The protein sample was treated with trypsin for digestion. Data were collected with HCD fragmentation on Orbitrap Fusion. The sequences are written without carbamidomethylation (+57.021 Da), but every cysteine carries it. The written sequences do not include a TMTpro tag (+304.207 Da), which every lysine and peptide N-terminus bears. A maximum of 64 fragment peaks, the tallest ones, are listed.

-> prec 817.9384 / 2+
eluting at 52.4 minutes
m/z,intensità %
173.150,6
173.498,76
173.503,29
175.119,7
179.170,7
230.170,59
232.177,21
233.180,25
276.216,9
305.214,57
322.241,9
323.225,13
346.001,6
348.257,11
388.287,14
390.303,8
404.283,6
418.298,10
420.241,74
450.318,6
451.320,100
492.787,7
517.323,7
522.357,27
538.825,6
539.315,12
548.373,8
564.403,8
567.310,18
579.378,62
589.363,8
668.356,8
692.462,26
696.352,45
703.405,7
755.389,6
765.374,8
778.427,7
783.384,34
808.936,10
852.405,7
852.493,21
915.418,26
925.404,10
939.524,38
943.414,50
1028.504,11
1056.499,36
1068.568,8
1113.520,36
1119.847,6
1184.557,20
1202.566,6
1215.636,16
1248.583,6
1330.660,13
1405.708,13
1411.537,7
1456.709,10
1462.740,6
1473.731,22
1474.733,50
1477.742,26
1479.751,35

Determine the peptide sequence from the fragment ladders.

Neutral mass 1633.862 Da (precursor m/z 817.9384, 2+).

Reading the y ions from the C-terminus, with water plus a proton (19.018) as the start:
y1 451.320: +432.302 = K(+304.21)
y2 522.357: +71.037 = A
y3 579.378: +57.021 = G
y4 692.462: +113.084 = L/I
y5 852.493: +160.031 = C(+57.02)
y6 939.524: +87.031 = S
y7 1068.568: +129.044 = E
y8 1215.636: +147.068 = F
Last y -> MH+ (whole peptide): 419.23 = D with the terminal +304.21

Reading the b ions from the N-terminus, with a proton (1.007) as the start:
b1 420.241: +419.234 = D with the terminal +304.21
b2 567.310: +147.069 = F
b3 696.352: +129.042 = E
b4 783.384: +87.032 = S
b5 943.414: +160.030 = C(+57.02)
b6 1056.499: +113.085 = L/I
b7 1113.520: +57.021 = G
b8 1184.557: +71.037 = A
The gap from the last b ion to the whole peptide (MH+, less water) is 432.30, which corresponds to K(+304.21)

Answer: the peptide is DFESCLGAK, with calculated mass 1633.863 Da. The mass differences alone cannot distinguish L from I.

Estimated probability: 0.99
Fragment matches: y1 +K = 451.32, y2 +A = 522.36, y3 +G = 579.38, y4 +L = 692.46, y5 +C = 852.49, y6 +S = 939.52, y7 +E = 1068.57, y8 +F = 1215.64, b1 +D = 420.24, b2 +F = 567.31, b3 +E = 696.35, b4 +S = 783.38, b5 +C = 943.41, b6 +L = 1056.50, b7 +G = 1113.52, b8 +A = 1184.56, b4-H2O = 765.37, b5-H2O = 925.40, a2 = 539.32, a3 = 668.36, a4 = 755.39, a5 = 915.42, a6 = 1028.50, parent-H2O^2 = 808.94, whole tag = 305.21